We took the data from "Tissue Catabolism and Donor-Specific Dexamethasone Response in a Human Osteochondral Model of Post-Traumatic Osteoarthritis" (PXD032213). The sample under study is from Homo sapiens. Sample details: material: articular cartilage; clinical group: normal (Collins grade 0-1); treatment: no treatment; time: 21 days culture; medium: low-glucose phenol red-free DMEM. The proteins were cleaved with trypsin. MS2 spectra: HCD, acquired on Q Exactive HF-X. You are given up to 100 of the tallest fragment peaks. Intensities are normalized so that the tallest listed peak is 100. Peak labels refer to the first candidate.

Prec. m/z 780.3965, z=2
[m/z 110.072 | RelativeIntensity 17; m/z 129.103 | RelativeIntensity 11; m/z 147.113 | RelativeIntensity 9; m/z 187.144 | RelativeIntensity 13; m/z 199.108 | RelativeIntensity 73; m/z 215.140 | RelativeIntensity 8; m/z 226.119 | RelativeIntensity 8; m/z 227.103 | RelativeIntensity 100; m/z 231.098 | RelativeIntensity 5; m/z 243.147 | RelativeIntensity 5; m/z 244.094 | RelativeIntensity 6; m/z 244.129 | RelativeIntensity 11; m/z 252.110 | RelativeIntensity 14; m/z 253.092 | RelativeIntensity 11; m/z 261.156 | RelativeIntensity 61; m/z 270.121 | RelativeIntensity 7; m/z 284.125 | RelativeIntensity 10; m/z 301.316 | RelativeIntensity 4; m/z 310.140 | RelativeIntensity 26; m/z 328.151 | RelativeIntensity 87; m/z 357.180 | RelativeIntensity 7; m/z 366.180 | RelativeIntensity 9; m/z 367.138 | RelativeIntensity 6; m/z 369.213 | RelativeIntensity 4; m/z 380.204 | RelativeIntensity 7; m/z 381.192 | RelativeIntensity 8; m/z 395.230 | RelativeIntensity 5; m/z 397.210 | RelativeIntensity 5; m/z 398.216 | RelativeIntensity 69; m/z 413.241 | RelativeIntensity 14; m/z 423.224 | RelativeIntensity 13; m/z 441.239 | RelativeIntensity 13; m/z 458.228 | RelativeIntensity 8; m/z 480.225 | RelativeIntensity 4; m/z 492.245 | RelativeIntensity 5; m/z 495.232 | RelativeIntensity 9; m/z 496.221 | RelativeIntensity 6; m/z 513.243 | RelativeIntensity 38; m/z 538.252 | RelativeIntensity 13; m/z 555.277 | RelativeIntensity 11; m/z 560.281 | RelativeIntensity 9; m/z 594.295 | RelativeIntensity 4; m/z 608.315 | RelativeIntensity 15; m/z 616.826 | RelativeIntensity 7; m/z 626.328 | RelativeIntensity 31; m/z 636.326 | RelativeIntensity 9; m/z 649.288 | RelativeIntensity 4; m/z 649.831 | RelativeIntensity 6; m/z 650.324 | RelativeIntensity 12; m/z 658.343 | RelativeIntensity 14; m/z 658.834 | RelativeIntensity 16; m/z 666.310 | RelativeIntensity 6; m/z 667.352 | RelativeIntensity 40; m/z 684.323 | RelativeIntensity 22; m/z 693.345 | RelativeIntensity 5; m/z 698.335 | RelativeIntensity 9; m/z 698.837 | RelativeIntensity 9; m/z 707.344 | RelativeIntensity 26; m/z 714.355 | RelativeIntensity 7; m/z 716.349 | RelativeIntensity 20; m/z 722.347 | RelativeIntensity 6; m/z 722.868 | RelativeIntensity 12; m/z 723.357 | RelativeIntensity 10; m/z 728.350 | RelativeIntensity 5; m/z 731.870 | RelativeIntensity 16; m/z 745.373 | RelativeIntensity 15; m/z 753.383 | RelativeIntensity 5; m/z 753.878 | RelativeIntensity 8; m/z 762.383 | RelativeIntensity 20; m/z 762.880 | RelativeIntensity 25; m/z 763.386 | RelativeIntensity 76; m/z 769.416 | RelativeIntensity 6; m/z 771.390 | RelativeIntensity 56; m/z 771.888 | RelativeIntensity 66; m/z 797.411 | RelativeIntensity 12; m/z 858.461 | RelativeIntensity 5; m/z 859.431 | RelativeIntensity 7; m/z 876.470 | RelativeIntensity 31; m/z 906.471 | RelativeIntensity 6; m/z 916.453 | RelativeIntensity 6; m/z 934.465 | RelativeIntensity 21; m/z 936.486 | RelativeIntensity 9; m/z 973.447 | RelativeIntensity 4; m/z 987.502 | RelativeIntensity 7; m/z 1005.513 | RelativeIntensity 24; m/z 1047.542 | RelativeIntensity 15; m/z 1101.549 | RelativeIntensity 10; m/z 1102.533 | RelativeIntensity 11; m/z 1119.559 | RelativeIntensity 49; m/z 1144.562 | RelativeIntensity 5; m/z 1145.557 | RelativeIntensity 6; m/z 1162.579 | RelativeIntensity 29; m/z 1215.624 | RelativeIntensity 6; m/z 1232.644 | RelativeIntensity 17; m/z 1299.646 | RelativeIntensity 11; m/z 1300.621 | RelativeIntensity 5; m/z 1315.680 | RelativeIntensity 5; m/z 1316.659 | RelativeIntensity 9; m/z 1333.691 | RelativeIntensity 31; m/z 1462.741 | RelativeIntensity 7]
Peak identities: 147.113 -> y1+; 1005.513 -> y9+; 1119.559 -> y10+; 560.281 -> y10++; 1232.644 -> y11+; 616.826 -> y11++; 1333.691 -> y12+; 667.352 -> y12++; 1462.741 -> y13+; 731.870 -> y13++; 227.103 -> b2+; 328.151 -> b3+; 441.239 -> b4+; 555.277 -> b5+; 707.344 -> b13++; 129.103 -> y1-H2O+; 987.502 -> y9-H2O+; 1101.549 -> y10-H2O+; 1102.533 -> y10-NH3+; 1215.624 -> y11-NH3+; 608.315 -> y11-NH3++; 1315.680 -> y12-H2O+; 1316.659 -> y12-NH3+; 658.343 -> y12-H2O++; 658.834 -> y12-NH3++; 722.868 -> y13-H2O++; 723.357 -> y13-NH3++; 310.140 -> b3-H2O+; 423.224 -> b4-H2O+; 538.252 -> b5-NH3+; 698.335 -> b13-H2O++; 698.837 -> b13-NH3++; 199.108 -> a2+; 413.241 -> a4+; 771.390 -> parent-H2O++; 771.888 -> parent-NH3++; 187.144 -> TL-CO internal; 215.140 -> TL internal; 231.098 -> ET internal; 243.147 -> NK internal; 458.228 -> ETLN internal
First choice: PETLNKVLDAC[Carbamidomethyl]DGK, probability 65%; alternatively EPTLNKVLDAC[Carbamidomethyl]DGK, probability 10%
Two adjacent residues could be the other way round.